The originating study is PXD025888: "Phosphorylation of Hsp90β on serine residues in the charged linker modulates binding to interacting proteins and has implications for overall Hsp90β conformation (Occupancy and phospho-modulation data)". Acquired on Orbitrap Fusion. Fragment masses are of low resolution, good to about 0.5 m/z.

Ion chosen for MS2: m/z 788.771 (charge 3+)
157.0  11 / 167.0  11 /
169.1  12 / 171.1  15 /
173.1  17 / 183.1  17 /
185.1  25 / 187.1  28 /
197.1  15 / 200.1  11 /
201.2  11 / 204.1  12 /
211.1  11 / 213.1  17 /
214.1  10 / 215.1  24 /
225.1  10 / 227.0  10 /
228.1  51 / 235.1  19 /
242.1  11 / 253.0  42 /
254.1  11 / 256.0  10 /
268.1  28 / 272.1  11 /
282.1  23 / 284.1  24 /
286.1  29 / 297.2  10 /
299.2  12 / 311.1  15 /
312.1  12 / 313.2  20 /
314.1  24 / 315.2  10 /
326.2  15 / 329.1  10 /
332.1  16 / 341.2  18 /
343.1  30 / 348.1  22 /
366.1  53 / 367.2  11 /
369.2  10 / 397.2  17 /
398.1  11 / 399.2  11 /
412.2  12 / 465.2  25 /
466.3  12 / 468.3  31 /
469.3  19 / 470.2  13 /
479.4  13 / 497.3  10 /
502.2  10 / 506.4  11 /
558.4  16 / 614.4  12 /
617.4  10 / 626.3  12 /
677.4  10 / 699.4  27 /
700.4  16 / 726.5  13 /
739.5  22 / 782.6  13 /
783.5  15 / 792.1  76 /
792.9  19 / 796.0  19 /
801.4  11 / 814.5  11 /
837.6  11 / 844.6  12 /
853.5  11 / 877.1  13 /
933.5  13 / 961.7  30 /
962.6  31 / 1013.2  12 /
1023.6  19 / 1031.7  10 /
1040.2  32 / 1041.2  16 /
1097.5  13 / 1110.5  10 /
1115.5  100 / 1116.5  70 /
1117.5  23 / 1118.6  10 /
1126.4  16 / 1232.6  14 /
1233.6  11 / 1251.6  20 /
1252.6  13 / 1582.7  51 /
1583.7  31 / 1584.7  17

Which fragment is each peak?
399.2 -> y(3) +LMK(+8.01), 614.4 -> y(5) +QS, 814.5 -> y(7) +AE, 1115.5 -> y(10) +PGF, 558.4 -> y(10)^2, 1251.6 -> y(11) +K(+8.01), 626.3 -> y(11)^2, 1582.7 -> y(14) +PSF, 792.1 -> y(14)^2, 877.1 -> y(16)^2 +GL, 933.5 -> y(17)^2 +L, 173.1 -> b(2) +AT, 343.1 -> b(4) +IG, 468.3 -> y(4)-H2O, 1097.5 -> y(10)-H2O, 268.1 -> b(3)-H2O or y(2)-H2O, 286.1 -> y(2) or b(3), 1040.2 -> y(20)^2 or b(21)^2, 1116.5 -> y(10) isotope, 1252.6 -> y(11) isotope, 1583.7 -> y(14) isotope

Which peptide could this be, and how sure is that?
ATIGVGLGLPSFK(+8.01)PGFAEQSLMK(+8.01) - 99%

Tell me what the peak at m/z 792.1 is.
The peak at m/z 792.1 belongs to y(14)^2, i.e. the last 14 residues (PSFKPGFAEQSLMK), charge 2+.

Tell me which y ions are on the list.
y3, y5, y7, y10, y11, y14, y16 and y17.

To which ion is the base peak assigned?
Ion y(10) is the peak at m/z 1115.5: the last 10 residues (PGFAEQSLMK), charge 1+.